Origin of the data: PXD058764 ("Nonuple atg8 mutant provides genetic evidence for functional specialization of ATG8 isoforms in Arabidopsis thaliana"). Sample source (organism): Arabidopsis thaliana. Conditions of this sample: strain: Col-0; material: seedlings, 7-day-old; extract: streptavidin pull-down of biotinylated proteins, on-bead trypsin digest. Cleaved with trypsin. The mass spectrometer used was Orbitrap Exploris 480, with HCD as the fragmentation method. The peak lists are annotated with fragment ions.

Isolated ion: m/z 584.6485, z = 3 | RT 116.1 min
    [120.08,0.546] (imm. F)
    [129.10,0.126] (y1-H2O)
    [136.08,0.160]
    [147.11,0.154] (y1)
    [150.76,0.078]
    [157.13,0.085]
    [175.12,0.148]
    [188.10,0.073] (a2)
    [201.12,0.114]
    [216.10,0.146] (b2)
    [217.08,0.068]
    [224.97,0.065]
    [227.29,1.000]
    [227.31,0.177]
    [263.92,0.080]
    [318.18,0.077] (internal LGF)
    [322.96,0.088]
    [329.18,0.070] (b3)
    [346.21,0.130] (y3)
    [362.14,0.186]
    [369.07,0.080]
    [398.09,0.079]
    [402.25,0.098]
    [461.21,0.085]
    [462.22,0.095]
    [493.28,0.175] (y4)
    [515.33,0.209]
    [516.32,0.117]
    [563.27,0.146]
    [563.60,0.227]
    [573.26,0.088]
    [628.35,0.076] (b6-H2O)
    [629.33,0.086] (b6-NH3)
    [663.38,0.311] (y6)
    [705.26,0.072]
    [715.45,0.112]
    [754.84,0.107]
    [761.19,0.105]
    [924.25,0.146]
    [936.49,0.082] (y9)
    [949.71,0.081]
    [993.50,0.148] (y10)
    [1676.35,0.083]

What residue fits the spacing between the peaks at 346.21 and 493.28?
The spacing comes out at 147.07. That corresponds to phenylalanine (F), residue mass 147.07.

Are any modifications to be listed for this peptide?
No, nothing to report.

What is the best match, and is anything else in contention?
NTLLGFLGGSEGLFAQK
Probability correct: 99%

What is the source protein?
Pyrophosphate--fructose 6-phosphate 1-phosphotransferase subunit alpha 2 (PFP-ALPHA2, Q9C9K3), residues 119 to 135; the same sequence is also encoded elsewhere (other genes: 1).

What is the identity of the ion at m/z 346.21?
The ion y3 gives the peak at m/z 346.21; it corresponds to the last 3 residues (AQK), charge 1+.